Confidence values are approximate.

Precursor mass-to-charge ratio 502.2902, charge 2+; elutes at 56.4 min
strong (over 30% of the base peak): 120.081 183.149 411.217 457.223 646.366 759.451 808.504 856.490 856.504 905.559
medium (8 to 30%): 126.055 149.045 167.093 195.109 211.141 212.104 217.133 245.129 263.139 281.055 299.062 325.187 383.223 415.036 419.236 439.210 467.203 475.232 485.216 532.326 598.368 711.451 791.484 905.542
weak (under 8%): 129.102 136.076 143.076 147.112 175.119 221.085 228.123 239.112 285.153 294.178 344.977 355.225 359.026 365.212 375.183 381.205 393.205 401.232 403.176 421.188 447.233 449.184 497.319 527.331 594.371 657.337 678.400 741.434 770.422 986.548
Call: FPLNIRPF (prob. 99%)
Elemental formula: C50H74N12O10
Calculated monoisotopic mass: 1002.5651 Da
Bonds covered: 6 of 7
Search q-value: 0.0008
Neutral mass: 1002.566 Da
Termini: one end was not made by the enzyme
Order not shown by the fragments: P7-F8
Peak identities: 759.451 (y6); 646.366 (y5); 120.081 (imm F); 856.504 (y7); 217.133 (a2); 532.326 (y4); 245.129 (b2); 263.139 (y2); 419.236 (y3); 325.187 (int(PLN)); 401.232 (y3-H2O); 594.371 (int(PLNIR)); 497.319 (int(LNIR)); 741.434 (b6)

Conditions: Peptides were produced with trypsin as the protease.